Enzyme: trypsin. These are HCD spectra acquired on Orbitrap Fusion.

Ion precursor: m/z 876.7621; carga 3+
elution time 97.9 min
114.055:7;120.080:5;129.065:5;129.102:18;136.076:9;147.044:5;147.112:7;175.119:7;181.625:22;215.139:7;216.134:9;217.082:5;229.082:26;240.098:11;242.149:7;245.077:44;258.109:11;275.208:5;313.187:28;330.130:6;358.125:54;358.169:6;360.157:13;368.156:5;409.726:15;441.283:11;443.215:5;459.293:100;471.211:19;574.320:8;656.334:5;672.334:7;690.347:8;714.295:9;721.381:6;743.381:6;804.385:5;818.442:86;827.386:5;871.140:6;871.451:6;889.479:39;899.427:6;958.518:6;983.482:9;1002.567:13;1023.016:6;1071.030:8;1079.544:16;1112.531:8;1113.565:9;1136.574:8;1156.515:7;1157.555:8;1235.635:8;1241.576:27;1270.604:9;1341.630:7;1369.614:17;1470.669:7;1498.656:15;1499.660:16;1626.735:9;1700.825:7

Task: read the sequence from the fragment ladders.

The precursor at m/z 876.7621, charge 3+, has a neutral mass of 2627.264 Da.

y ladder, read from the C-terminal end, beginning with water plus a proton (19.018):
y1 147.112: +128.094 = K
y2 275.208: +128.096 = K
y4 459.293: +184.085 = a gap that may be P + S (this step gives no order)
y5 574.320: +115.027 = D
y6 721.381: +147.061 = F
y7 818.442: +97.061 = P
y8 889.479: +71.037 = A
y9 1002.567: +113.088 = L/I
The whole peptide (MH+) lies 1625.70 above the last y ion, matching an unassigned stretch

Take a proton (1.007) as the start and read the b series from the N-terminus:
b1 114.055: +113.048 = A with the terminal +42.01
b2 229.082: +115.027 = D
b3 358.125: +129.043 = E
b4 471.211: +113.086 = L/I
b6 714.295: +243.084 = a gap that may be D + Q, or E + N, or G + W (this step gives no order)
b7 827.386: +113.091 = L/I
b8 983.482: +156.096 = R
b9 1112.531: +129.049 = E
b10 1241.576: +129.045 = E
b 1626.735: +385.159 = an unassigned stretch

What the steps support is (ac)-ADEL[gap 243.084]LREE[gap 385.159]LAPFD[gap 184.085]KK; they leave the rest open. Any L could be I.

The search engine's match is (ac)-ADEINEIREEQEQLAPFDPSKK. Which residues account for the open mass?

The gap of 243.084 is NE, calculated 243.086.
The gap of 385.159 is QEQ, calculated 385.160.
The gap of 184.085 is PS, calculated 184.085.
Calculated mass 2627.271 Da; observed 2627.264 Da.

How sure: 99%
Ion assignments:
b1: 114.055
imm. F: 120.080
y1-H2O: 129.102
y1: 147.112
y3²⁺: 181.625
internal SK: 216.134
internal DE-CO: 217.082
b2: 229.082
internal EQ-H2O: 240.098
internal QL: 242.149
internal DE: 245.077
internal EQ: 258.109
y2: 275.208
internal QLA: 313.187
a3: 330.130
b3: 358.125
internal PFD: 360.157
y7²⁺: 409.726
y4-H2O: 441.283
a4: 443.215
y4: 459.293
b4: 471.211
y5: 574.320
internal PFDPSK: 672.334
b6: 714.295
y6: 721.381
y7: 818.442
b7: 827.386
y8-H2O: 871.451
y8: 889.479
b8: 983.482
y9: 1002.567
y18-NH3²⁺: 1071.030
y18²⁺: 1079.544
b9: 1112.531
b10: 1241.576
a11: 1341.630
b11: 1369.614
a12: 1470.669
b12: 1498.656
b12 13C: 1499.660
b13: 1626.735